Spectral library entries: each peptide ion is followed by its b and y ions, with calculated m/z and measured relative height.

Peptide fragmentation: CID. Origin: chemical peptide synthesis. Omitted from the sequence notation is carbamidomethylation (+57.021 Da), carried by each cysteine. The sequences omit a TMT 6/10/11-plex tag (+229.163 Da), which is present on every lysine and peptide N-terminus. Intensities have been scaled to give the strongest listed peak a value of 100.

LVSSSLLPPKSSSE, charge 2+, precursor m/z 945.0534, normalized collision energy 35
343.254 5 b1+
442.323 7 b2+
529.355 5 b3+
616.387 4 b4+
703.419 12 b5+
724.396 1 y12++
740.979 9 b10++
766.414 6 y5+
773.930 2 y13++
784.495 6 b11++
816.503 36 b6+
828.011 7 b12++
863.467 13 y6+
871.527 5 b13++
929.587 70 b7+
960.520 100 y7+
1026.640 2 b8+
1073.604 16 y8+
1123.692 1 b9+
1186.688 5 y9+
1273.720 4 y10+
1360.752 3 y11+
1447.784 5 y12+
1546.853 4 y13+

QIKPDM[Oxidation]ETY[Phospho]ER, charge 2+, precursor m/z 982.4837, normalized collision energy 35
358.229 7 b1+
471.313 7 b2+
520.829 2 b5++
547.191 2 y3+
568.702 2 y8++
648.239 10 y4+
658.868 2 b7++
747.331 2 y9++
777.281 1 y5+
803.873 5 y10++
828.571 64 b3+
830.907 2 b9++
895.428 7 b10++
924.317 93 y6+
925.624 60 b4+
1039.344 12 y7+
1040.651 100 b5+
1136.397 35 y8+
1187.686 2 b6+
1316.728 6 b7+
1417.776 1 b8+
1493.654 4 y9+
1606.739 2 y10+
1789.848 4 b10+

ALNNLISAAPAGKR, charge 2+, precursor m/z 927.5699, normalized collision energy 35
301.207 11 b1+
414.291 22 b2+
528.334 33 b3+
589.398 22 y3+
642.377 44 b4+
755.461 100 b5+
757.488 89 y5+
777.470 22 y13++
828.525 56 y6+
840.514 44 b13++
868.545 100 b6+
899.562 67 y7+
955.577 33 b7+
986.594 100 y8+
1026.615 22 b8+
1097.652 56 b9+
1099.678 56 y9+
1212.763 22 y10+
1326.806 22 y11+
1440.848 22 y12+
1553.932 22 y13+
1680.021 22 b13+

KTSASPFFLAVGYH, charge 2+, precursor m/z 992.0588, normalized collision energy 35
319.140 2 y2+
376.162 8 y3+
475.230 5 y4+
546.267 6 y5+
587.428 4 b1+
589.353 10 b7++
659.351 3 y6+
662.887 36 b8++
688.476 2 b2+
719.429 62 b9++
754.948 100 b10++
775.508 2 b3+
804.482 41 b11++
806.420 4 y7+
832.992 95 b12++
846.545 5 b4+
914.524 19 b13++
933.577 14 b5+
953.488 1 y8+
1050.541 5 y9+
1137.573 2 y10+
1177.698 6 b7+
1295.642 2 y12+
1324.767 11 b8+
1396.690 4 y13+
1437.851 15 b9+
1508.888 18 b10+
1607.956 23 b11+
1664.978 7 b12+
1828.041 11 b13+

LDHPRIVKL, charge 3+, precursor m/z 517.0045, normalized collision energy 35
343.254 2 b1+
424.751 3 b5++
429.310 4 y5++
458.281 70 b2+
477.837 8 y6++
481.293 2 b6++
489.360 5 y2+
546.366 100 y7++
588.428 2 y3+
595.340 7 b3+
603.880 2 y8++
701.512 4 y4+

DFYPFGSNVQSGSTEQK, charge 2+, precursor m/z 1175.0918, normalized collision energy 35
345.197 15 b1+
376.276 8 y1+
492.266 35 b2+
504.334 14 y2+
633.377 7 y3+
655.329 76 b3+
734.425 9 y4+
752.382 6 b4+
821.457 9 y5+
847.931 16 y14++
878.478 26 y6+
899.450 20 b5+
929.463 9 y15++
956.472 11 b6+
965.510 46 y7+
1043.504 17 b7+
1093.569 71 y8+
1157.547 26 b8+
1192.637 14 y9+
1256.615 21 b9+
1306.680 16 y10+
1384.673 21 b10+
1393.712 13 y11+
1450.734 32 y12+
1471.706 9 b11+
1528.727 4 b12+
1597.802 9 y13+
1615.759 5 b13+
1694.855 100 y14+
1716.807 2 b14+
1845.849 9 b15+
1857.918 10 y15+
1973.908 6 b16+

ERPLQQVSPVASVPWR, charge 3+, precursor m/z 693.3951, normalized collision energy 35
229.629 3 y3++
258.161 1 b2++
359.213 5 b1+
361.198 2 y2+
363.229 2 b4++
427.258 14 b5++
456.259 7 y8++
458.251 26 y3+
491.288 55 b6++
499.775 6 y9++
515.314 4 b2+
540.822 36 b7++
549.309 2 y10++
557.319 8 y4+
584.338 87 b8++
612.367 1 b3+
613.338 1 y11++
632.864 8 b9++
644.352 27 y5+
677.367 8 y12++
682.398 27 b10++
715.389 53 y6+
717.917 44 b11++
725.451 3 b4+
761.433 59 b12++
782.436 2 y14++
810.967 25 b13++
814.457 19 y7+
853.509 10 b5+
859.494 3 b14++
860.486 13 y15++
911.510 100 y8+
952.533 9 b15++
981.568 12 b6+
998.542 60 y9+
1080.636 13 b7+
1097.610 13 y10+
1167.668 16 b8+
1225.669 5 y11+
1434.827 1 b11+
1563.864 2 y14+
1620.927 2 b13+